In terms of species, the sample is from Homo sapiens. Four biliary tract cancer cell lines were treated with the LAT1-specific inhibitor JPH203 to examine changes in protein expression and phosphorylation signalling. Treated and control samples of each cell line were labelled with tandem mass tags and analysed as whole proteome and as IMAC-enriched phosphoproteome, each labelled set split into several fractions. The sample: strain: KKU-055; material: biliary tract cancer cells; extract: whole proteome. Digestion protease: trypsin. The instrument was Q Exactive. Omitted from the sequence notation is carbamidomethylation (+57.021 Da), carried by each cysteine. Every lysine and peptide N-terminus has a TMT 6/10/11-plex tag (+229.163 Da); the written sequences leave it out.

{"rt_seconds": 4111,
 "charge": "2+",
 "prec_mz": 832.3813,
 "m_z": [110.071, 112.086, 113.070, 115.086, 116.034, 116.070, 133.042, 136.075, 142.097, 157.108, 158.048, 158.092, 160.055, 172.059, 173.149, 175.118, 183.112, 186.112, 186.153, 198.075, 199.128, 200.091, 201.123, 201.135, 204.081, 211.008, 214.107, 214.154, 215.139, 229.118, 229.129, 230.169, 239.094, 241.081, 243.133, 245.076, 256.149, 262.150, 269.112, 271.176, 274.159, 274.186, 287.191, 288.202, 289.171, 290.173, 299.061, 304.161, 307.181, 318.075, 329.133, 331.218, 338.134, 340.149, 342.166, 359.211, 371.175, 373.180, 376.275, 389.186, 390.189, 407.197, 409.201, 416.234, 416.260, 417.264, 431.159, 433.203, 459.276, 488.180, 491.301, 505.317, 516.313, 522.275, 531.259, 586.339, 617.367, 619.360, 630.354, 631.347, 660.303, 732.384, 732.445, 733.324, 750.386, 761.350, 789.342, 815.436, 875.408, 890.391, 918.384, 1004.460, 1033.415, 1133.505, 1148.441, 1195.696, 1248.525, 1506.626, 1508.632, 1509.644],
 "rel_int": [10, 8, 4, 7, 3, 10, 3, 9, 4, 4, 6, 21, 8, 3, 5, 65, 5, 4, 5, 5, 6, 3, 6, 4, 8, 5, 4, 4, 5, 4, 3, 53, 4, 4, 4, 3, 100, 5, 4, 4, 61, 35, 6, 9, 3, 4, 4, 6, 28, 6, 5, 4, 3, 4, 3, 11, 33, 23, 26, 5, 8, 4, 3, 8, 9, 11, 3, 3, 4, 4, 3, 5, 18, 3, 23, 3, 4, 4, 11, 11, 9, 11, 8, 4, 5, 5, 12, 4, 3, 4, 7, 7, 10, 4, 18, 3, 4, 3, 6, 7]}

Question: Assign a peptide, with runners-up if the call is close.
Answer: GEDEEEN[+0.9840]N[+0.9840]LEVR
Probability correct: 0.99

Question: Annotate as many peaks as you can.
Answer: [(112.086, "immonium R-17"), (157.108, "y1-18"), (158.092, "y1-17"), (175.118, "y1"), (230.169, "whole tag"), (274.186, "y2"), (287.191, "b1"), (416.234, "b2"), (516.313, "y4"), (531.259, "b3"), (631.347, "y5"), (660.303, "b4"), (761.350, "a5"), (789.342, "b5"), (875.408, "y7"), (890.391, "a6"), (918.384, "b6"), (1004.460, "y8"), (1033.415, "b7"), (1133.505, "y9"), (1148.441, "b8"), (1248.525, "y10")]

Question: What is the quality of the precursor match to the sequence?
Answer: From the calculated m/z, 832.3784, an error of +3.4 ppm follows.

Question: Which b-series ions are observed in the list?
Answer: b1, b2, b3, b4, b5, b6, b7 and b8.

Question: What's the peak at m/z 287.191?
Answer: The ion b1 gives the peak at m/z 287.191; it corresponds to the first residue (G), charge 1+.

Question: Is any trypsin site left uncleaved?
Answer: No site was missed.